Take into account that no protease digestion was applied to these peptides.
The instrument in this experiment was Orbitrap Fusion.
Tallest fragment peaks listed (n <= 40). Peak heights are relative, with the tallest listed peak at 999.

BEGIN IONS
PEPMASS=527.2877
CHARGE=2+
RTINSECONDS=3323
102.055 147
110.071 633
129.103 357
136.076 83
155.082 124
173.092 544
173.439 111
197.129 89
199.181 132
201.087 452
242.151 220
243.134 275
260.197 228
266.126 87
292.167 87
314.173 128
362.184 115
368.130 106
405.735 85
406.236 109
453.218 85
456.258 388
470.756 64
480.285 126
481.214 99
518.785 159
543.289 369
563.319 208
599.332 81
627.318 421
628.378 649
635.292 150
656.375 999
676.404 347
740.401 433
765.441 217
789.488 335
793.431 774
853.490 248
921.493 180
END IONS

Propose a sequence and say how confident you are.
AEIIM[Oxidation]GYKI [secure]

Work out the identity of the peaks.
Imm-E (102.055), Imm-Y (136.076), a2 (173.092), b2 (201.087), y2 (260.197), b3 (314.173), int M[Oxidation]GY (368.130), y3-NH3 (406.236), y4 (480.285), int IM[Oxidation]GY (481.214), y5-CH4SO (563.319), y5 (627.318), y6-CH4SO (676.404), y6 (740.401), y7-CH4SO (789.488), y7 (853.490)

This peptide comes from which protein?
Signal transducer and activator of transcription 3 (STAT3, P40763), residues 651 to 659.

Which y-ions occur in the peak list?
y2, y4, y5, y6 and y7.

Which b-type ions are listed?
b2 and b3.